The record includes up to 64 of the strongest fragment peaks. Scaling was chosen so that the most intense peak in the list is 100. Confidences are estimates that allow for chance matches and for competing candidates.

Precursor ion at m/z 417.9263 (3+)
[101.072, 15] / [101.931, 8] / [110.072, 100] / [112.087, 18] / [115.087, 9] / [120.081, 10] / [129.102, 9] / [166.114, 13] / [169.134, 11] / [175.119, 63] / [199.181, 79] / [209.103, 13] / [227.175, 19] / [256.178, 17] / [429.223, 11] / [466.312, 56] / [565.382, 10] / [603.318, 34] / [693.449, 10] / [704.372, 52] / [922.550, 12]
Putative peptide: RVPLVQLDRR
Confidence in the match: confident
PTMs: none
Monoisotopic mass: 1250.7571 Da
Mass error: -0.1 ppm
Explained intensity: 39%
Stretches of unproven order: R1-V2, P3-L4, L7-D8
Marked peaks: 175.12 (y1) | 166.11 (y2^2) | 256.18 (b2) | 466.31 (b4) | 565.38 (b5) | 693.45 (b6) | 429.22 (y3-17) | 120.08 (b2-17^2) | 101.07 (Imm-Q) | 112.09 (Imm-R-17)

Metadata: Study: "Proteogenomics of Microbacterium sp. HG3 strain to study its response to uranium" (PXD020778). Organism of origin: Microbacterium sp. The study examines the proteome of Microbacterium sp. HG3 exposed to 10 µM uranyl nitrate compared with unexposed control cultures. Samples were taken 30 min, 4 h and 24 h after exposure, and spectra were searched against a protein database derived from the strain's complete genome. Experimental condition: strain: HG3. Cleaved with trypsin. The peptides were measured on Q Exactive HF.